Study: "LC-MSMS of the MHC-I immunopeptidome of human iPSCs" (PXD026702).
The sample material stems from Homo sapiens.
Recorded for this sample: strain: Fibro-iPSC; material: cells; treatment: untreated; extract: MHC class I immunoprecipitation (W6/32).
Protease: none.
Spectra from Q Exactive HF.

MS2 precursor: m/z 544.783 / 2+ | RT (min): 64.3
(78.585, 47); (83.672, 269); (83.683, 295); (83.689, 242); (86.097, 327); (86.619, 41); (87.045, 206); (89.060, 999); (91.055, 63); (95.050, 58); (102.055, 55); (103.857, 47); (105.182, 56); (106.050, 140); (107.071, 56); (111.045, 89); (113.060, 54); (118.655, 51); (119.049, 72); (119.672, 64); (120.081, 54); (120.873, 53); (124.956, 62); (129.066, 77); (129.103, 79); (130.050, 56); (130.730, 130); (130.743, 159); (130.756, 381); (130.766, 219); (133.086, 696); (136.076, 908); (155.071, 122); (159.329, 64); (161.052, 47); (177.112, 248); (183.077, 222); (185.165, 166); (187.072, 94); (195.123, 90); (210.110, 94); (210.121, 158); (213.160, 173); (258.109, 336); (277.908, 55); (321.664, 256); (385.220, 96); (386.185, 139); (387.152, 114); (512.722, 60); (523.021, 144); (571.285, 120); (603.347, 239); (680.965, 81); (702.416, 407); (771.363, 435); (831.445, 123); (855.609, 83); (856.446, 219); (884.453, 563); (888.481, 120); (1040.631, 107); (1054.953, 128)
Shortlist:
* [+42.0106]-SAGEVERLVS (99%)
PTMs: acetylation on the N-terminus
Calculated monoisotopic mass: 1087.5510 Da
Matched intensity: 28%
Cleavages seen: 8 of 9
Protein match: Pre-mRNA 3'-end-processing factor FIP1 (FIP1L1, Q6UN15)
Protein positions: 2-11
Order taken from the database: E6-R7
Annotated peaks: 86.10 (immonium L/I), 102.06 (a1), 106.05 (y1), 130.05 (b1), 183.08 (b2-H2O), 258.11 (b3), 385.22 (int VER), 386.19 (b7^2), 387.15 (b4), 603.35 (y5), 702.42 (y6), 771.36 (b7), 884.45 (b8), 888.48 (y8)